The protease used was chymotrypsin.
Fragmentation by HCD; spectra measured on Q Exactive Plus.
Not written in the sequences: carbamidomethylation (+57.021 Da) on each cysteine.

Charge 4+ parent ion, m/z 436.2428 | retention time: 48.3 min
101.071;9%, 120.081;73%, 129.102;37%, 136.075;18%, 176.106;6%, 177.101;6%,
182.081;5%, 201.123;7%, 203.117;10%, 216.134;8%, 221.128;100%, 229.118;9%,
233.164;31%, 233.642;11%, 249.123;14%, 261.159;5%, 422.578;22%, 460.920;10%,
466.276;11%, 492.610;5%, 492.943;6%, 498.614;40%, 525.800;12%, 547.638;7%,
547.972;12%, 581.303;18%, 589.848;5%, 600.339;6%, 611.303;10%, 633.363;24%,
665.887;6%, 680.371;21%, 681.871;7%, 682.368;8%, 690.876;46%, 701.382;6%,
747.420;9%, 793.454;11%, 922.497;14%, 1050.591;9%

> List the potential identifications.
TFLN[Deamidated]SKKEIVDRKY
Reliability: 0.99
Other contenders: -

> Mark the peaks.
182.081 → y1 +Y
466.276 → y3 +RK
233.642 → y3(2+)
581.303 → y4 +D
680.371 → y5 +V
793.454 → y6 +I
922.497 → y7 +E
1050.591 → y8 +K
525.800 → y8(2+)
589.848 → y9(2+) +K
633.363 → y10(2+) +S
422.578 → y10(3+)
690.876 → y11(2+) +N[Deamidated]
460.920 → y11(3+)
747.420 → y12(2+) +L
498.614 → y12(3+)
547.638 → y13(3+) +F
249.123 → b2 +TF
681.871 → y11-H2O(2+)
682.368 → y11-NH3(2+)
221.128 → a2
201.123 → internal LN[Deamidated]-CO
216.134 → internal SK
229.118 → internal LN[Deamidated]
233.164 → internal FL-CO
261.159 → internal FL
120.081 → immonium F
136.075 → immonium Y
547.972 → y13(3+) iso1

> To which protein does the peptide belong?
Myelin-associated oligodendrocyte basic protein (MOBP, Q13875), residues 31 to 44.

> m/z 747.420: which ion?
The peak at m/z 747.420 is y12(2+): the last 12 residues (LNSKKEIVDRKY), charge 2+.

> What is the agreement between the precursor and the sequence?
Using the theoretical m/z of 436.2425, one obtains an error of +0.6 ppm.